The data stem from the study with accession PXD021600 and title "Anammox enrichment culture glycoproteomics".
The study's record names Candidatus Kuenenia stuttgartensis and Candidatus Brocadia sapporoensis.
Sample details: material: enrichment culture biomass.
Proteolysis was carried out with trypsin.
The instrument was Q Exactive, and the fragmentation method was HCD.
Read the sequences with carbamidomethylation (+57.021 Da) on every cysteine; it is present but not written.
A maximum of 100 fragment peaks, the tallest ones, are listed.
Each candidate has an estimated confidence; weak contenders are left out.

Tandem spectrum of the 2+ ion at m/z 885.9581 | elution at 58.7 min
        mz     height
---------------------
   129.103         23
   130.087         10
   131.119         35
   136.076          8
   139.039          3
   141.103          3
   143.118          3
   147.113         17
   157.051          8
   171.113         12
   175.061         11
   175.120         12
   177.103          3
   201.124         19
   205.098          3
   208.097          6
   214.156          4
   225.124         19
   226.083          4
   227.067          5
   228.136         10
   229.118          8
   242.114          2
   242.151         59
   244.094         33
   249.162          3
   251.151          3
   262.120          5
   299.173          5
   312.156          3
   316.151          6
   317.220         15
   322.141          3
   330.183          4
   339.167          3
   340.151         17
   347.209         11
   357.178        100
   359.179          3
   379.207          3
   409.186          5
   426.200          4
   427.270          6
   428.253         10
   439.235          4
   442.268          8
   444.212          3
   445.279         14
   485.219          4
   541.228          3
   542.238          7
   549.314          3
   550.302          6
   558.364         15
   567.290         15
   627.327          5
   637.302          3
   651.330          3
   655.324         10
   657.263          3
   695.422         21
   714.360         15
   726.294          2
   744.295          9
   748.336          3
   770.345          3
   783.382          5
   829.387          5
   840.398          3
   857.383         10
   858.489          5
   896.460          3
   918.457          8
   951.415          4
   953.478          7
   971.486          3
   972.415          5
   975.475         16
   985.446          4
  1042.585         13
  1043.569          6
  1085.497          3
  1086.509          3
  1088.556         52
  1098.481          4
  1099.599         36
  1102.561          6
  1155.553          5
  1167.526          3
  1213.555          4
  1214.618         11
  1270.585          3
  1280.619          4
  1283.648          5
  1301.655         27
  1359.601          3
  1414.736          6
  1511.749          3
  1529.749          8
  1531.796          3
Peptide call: LQDISDGPSYHIQGLK
Certainty: high
Chemical formula: C78H123N21O26
Monoisotopic mass: 1769.8948 Da
Error: +3.9 ppm
Share of listed intensity explained: 56%
Species: Kuenenia stuttgartiensis
Stretches of unproven order: L1-Q2, G7-S9, G14-L15
Fragment assignments:
* 129.103 = y1-H2O
* 130.087 = y1-NH3
* 136.076 = Imm-Y
* 143.118 = int GL-CO
* 147.113 = y1
* 171.113 = int GL
* 201.124 = int IS
* 214.156 = a2
* 225.124 = b2-NH3
* 229.118 = int DI
* 242.114 = int GPS
* 242.151 = b2
* 244.094 = int QD
* 251.151 = int HI
* 299.173 = int IQG
* 316.151 = int DIS
* 317.220 = y3
* 339.167 = b3-H2O
* 340.151 = b3-NH3
* 357.178 = b3
* 427.270 = y4-H2O
* 428.253 = y4-NH3
* 444.212 = int QDIS
* 445.279 = y4
* 485.219 = int PSYH
* 550.302 = y10 2+
* 558.364 = y5
* 651.330 = y12 2+
* 695.422 = y6
* 858.489 = y7
* 1099.599 = y10
* 1213.555 = b11
* 1214.618 = y11
* 1283.648 = y12-H2O
* 1301.655 = y12
* 1414.736 = y13
* 1511.749 = y14-H2O